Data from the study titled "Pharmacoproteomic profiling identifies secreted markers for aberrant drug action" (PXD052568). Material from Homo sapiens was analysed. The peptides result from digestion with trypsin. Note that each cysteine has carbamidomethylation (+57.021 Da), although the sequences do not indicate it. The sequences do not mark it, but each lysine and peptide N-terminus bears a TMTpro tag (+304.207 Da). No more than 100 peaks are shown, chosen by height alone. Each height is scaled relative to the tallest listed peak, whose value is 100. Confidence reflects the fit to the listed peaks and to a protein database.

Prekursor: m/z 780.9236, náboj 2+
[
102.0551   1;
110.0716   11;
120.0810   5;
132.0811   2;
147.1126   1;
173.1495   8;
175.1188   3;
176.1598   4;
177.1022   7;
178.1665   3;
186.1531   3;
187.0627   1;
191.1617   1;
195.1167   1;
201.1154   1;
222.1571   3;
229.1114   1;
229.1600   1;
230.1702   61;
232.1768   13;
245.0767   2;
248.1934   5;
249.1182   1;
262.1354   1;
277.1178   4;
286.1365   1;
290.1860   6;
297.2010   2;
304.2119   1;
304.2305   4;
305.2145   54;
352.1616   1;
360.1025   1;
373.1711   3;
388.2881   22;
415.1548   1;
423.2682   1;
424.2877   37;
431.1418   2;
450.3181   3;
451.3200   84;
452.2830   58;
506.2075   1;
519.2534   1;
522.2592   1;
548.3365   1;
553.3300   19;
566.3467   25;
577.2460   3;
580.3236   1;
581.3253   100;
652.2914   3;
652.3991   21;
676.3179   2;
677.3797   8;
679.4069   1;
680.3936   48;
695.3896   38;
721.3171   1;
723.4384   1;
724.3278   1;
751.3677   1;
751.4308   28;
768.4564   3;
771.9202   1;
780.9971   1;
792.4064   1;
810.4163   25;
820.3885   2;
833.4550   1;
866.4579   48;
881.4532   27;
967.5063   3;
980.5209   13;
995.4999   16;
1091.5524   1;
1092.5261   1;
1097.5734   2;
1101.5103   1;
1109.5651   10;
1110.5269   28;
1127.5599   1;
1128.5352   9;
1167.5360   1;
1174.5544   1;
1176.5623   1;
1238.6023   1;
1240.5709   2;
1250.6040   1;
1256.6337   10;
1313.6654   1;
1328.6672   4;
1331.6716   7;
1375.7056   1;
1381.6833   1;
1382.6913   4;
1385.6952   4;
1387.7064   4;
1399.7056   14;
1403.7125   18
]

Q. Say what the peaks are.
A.
| m/z | ion |
|---|---|
| 102.0551 | immonium E |
| 120.0810 | immonium F |
| 245.0767 | DE internal |
| 305.2145 | tag ion |
| 360.1025 | DED internal |
| 424.2877 | a1 |
| 431.1418 | ADED internal |
| 451.3200 | y1 |
| 452.2830 | b1 |
| 548.3365 | y2-H2O |
| 553.3300 | a2 |
| 566.3467 | y2 |
| 581.3253 | b2 |
| 652.3991 | a3 |
| 677.3797 | y3-H2O |
| 680.3936 | b3 |
| 695.3896 | y3 |
| 723.4384 | a4 |
| 751.4308 | b4 |
| 771.9202 | parent-H2O 2+ |
| 792.4064 | y4-H2O |
| 810.4163 | y4 |
| 866.4579 | b5 |
| 881.4532 | y5 |
| 967.5063 | a6 |
| 980.5209 | y6 |
| 995.4999 | b6 |
| 1091.5524 | y7-H2O |
| 1092.5261 | b7-H2O |
| 1109.5651 | y7 |
| 1110.5269 | b7 |

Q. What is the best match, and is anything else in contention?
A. FEVADEDK
Confidence: very high, 99%
Other candidates: none close

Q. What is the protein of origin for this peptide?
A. Transmembrane protein 134 (TMEM134, Q9H6X4), residues 44 to 51.